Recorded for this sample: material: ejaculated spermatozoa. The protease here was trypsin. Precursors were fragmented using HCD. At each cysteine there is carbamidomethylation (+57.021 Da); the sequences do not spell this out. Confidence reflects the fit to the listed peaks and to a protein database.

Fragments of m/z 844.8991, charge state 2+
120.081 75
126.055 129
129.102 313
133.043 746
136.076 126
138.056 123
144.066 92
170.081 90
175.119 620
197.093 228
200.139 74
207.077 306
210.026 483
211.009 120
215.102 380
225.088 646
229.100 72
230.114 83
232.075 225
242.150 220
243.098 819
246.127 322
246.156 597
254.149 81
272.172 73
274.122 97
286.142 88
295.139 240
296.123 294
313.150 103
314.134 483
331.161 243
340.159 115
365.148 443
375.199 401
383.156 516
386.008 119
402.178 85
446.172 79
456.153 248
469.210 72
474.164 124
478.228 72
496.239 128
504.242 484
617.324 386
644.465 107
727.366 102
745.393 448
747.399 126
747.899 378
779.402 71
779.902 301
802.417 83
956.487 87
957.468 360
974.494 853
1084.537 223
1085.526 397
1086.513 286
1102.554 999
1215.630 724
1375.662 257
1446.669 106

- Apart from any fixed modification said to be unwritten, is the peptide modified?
  Yes, the peptide carries acetylation on the N-terminus.

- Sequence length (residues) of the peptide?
  14 residues in total.

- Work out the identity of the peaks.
  175.12 (y1+) | 246.16 (y2+) | 375.20 (y3+) | 504.24 (y4+) | 617.32 (y5+) | 745.39 (y6+) | 974.49 (y8+) | 1102.55 (y9+) | 1215.63 (y10+) | 1375.66 (y11+) | 243.10 (b2+) | 314.13 (b3+) | 474.16 (b4+) | 727.37 (y6-H2O+) | 956.49 (y8-H2O+) | 957.47 (y8-NH3+) | 1084.54 (y9-H2O+) | 1085.53 (y9-NH3+) | 225.09 (b2-H2O+) | 296.12 (b3-H2O+) | 456.15 (b4-H2O+) | 144.07 (a1+) | 215.10 (a2+) | 286.14 (a3+) | 446.17 (a4+) | 230.11 (internal QT) | 232.08 (internal AC) | 242.15 (internal LQ) | 246.13 (internal CL-CO) | 274.12 (internal CL) | 402.18 (internal CLQ) | 133.04 (C(cam) immonium)

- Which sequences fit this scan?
  [Acetyl]-EAACLQQTQIEEAR
Confidence: very high
Other possibilities: -

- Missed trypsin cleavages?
  Missed sites: 0.